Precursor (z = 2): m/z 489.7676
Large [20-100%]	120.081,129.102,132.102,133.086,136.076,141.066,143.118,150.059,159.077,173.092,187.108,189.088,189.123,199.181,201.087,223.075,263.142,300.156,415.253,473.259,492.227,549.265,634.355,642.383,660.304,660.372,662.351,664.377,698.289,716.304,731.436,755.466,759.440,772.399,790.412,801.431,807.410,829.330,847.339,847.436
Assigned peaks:
132.102	y1 +L
189.123	y2 +G
664.377	y6
549.265	b5
662.351	b6 +I
790.412	b7 +Q
847.436	b8 +G
300.156	y3-NH3
772.399	b7-H2O
159.077	a2
634.355	a6
136.076	immonium Y
Putative IDs:
* GEKAYIQGL, probability 0.50
* KDASFLAGGL, probability 0.40
* YEKQLQGI, probability 0.10
Different peptides fit this precursor.

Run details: This sample is of Homo sapiens origin. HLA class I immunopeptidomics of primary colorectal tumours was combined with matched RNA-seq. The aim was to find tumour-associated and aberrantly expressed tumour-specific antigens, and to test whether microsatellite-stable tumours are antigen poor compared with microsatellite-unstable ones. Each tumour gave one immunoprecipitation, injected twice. Experimental condition: material: primary tumor tissue (colon); clinical group: colorectal adenocarcinoma; extract: HLA class I peptides (W6/32 immunoprecipitation). The peptides went into the measurement without being digested by a protease. Analysis was carried out on Orbitrap Ascend.